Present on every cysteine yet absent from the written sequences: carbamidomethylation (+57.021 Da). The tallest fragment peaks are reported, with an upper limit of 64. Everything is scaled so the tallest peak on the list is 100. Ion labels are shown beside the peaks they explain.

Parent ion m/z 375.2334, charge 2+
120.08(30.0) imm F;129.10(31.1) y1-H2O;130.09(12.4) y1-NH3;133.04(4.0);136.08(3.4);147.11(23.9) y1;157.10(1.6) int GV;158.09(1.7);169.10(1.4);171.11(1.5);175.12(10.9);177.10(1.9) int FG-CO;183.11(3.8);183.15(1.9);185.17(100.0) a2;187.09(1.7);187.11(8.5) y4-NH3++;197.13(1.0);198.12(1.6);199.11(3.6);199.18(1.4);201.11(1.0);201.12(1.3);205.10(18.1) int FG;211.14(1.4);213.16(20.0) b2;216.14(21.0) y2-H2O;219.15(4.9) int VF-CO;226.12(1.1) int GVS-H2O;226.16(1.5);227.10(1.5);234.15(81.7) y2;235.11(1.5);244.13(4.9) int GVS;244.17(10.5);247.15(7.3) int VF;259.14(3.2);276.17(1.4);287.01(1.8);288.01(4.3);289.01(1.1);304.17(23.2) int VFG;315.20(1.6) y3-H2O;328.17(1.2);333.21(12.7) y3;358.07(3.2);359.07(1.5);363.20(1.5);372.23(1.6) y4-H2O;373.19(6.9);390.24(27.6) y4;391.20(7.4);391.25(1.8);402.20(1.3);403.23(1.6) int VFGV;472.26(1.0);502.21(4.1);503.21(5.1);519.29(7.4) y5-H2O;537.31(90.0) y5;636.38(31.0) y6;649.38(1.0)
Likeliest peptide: IVFGVSK, probability 99%
PTMs: none | Elemental formula: C36H60N8O9 | Theoretical neutral mass: 748.4483 Da | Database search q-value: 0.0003 | Neutral mass: 748.452 Da | Residues the ladder does not order: none

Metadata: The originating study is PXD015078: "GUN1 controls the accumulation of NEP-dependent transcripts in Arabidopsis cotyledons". This one is from Arabidopsis thaliana. Digestion: trypsin. MS instrument: Q Exactive.